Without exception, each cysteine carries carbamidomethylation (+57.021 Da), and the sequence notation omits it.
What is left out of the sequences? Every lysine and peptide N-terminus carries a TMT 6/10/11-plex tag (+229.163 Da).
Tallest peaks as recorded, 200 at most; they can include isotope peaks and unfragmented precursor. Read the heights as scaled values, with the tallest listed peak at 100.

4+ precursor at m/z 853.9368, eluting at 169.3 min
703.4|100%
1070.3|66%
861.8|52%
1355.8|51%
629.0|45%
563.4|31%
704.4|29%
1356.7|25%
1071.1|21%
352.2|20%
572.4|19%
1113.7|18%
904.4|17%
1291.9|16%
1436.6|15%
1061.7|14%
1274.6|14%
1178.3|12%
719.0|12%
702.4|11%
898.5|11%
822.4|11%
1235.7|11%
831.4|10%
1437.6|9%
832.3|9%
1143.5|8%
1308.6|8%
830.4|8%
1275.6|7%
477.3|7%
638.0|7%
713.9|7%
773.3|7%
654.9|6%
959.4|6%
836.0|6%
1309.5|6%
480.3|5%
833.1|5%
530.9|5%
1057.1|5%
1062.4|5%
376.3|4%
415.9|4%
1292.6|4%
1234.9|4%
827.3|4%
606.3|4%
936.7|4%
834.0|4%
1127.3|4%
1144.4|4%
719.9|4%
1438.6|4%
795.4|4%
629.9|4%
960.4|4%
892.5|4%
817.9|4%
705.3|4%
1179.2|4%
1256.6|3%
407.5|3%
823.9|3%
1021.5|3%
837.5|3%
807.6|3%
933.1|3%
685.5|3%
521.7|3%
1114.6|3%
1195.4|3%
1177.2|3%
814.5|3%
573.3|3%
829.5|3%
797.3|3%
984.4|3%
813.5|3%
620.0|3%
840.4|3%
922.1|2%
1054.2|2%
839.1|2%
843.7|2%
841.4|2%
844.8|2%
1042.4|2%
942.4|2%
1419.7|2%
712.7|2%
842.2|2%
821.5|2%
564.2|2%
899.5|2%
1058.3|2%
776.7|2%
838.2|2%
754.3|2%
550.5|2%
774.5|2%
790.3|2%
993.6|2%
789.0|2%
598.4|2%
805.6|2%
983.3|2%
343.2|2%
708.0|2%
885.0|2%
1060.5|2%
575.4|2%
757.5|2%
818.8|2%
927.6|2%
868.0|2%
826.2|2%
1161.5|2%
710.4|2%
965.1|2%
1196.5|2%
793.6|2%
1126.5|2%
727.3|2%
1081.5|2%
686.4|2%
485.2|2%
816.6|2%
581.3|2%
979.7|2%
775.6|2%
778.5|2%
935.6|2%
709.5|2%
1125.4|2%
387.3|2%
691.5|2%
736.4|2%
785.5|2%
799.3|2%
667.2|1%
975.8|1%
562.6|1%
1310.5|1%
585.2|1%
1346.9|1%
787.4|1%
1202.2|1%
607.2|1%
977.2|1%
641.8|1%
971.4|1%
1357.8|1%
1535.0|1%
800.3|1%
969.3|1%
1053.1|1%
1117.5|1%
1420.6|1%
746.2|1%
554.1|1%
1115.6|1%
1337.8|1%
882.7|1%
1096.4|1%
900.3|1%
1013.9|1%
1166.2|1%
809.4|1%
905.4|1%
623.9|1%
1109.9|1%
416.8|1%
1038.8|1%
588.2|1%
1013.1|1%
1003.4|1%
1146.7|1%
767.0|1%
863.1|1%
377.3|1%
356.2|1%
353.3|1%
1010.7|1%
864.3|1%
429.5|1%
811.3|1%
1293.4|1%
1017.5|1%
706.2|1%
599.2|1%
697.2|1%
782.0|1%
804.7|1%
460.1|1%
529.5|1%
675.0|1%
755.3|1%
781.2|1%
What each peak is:
352.2  y4^2
376.3  y1
377.3  y1 M+1
477.3  y2
606.3  y3
607.2  y3 M+1
702.4  b4
703.4  y4
704.4  y4 M+1
773.3  b5
774.5  b5 M+1
830.4  b6
831.4  y5
861.8  y21^3
959.4  b7
960.4  b7 M+1
1021.5  y16^2
1057.1  b18^2
1070.3  y17^2
1113.7  b19^2
1143.5  b9-H2O
1144.4  b9-H2O M+1
1177.2  y19^2
1178.3  b20^2
1256.6  b10-H2O
1274.6  b10
1275.6  b10 M+1
1291.9  b22^2
1355.8  b23^2
Candidate: DDIEAGETTLPGDAIHTM[Oxidation]IENLQPETK (80%); else DDIEAGETTLP[Oxidation]GDAIHTMIENLQPETK (15%)
The fragments leave the site open.
From protein: Collagen alpha-1(XII) chain (Col12a1, Q60847)
Precursor neutral mass: 3411.718 Da

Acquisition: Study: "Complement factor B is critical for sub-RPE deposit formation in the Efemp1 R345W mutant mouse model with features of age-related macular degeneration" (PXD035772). Sample organism: Mus musculus. Proteins were digested with trypsin. The spectra come from Orbitrap Fusion Lumos, and fragmentation was by CID. MS2 resolution: low (0.5 m/z tolerance).